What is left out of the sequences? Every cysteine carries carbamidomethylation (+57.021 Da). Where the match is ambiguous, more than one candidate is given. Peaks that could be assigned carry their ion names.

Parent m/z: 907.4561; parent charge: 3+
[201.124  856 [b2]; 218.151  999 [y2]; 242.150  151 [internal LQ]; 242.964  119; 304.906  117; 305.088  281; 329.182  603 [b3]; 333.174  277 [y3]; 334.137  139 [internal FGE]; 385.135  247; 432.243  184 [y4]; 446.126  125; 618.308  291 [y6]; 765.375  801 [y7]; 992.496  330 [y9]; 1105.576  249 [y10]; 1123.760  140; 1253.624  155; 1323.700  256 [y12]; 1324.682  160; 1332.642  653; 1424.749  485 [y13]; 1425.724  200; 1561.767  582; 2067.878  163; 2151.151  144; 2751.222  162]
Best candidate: SLQASDLTDEVHTAFLNLFGEVDAK (90%)
Chemical formula: C120H186N30O42; Monoisotopic mass: 2719.3341 Da; Intensity explained: 63%; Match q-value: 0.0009; Source protein: ATP-dependent (S)-NAD(P)H-hydrate dehydratase (SMACR_05960, A0A8S8ZX70); Position in protein: 354-378; Species: Sordaria macrospora; Precursor neutral mass: 2719.346 Da; Residues the ladder does not order: S1-L2, A4-H12, A14-F15, N17-L18, G20-E21, A24-K25

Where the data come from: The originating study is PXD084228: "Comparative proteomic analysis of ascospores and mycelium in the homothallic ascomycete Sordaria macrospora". The sample was obtained from Sordaria macrospora. Recorded for this sample: genotype: wild type; medium: SWG medium. The protease used was trypsin. Fragmentation: HCD; instrument: Q Exactive HF.